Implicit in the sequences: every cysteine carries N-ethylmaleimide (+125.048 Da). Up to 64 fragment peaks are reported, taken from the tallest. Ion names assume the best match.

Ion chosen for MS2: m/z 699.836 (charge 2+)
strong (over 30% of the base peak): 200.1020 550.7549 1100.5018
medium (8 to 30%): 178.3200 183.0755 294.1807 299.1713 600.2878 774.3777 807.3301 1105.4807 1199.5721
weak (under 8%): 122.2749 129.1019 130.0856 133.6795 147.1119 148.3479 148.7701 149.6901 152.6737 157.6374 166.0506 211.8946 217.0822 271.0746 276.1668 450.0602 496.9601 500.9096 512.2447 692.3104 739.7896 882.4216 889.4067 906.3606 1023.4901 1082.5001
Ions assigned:
  1100.5018 y(9)
  200.1020 b(2)
  550.7549 y(9)^2
  294.1807 y(2)
  299.1713 b(3)
  1199.5721 y(10)
  183.0755 b(2)-NH3
  600.2878 y(10)^2
  1105.4807 b(10)
  774.3777 y(6)
  1082.5001 y(9)-H2O
  147.1119 y(1)
  889.4067 y(7)
  129.1019 y(1)-H2O
  130.0856 y(1)-NH3
Best hit: AQVPNDHVEDFK
P(correct): 99%
Matched intensity: 76%
Bonds covered: 6 of 11
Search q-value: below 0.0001
Neutral mass: 1397.657 Da
Peptide ends: one end was not made by the enzyme

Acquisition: Species listed for the study: Yarrowia lipolytica and Rhodotorula toruloides. The sample: strain: IFO0880; material: cells; method: label-free data-dependent acquisition, Orbitrap Fusion Lumos. Digestion: trypsin. Ion dissociation was performed by HCD.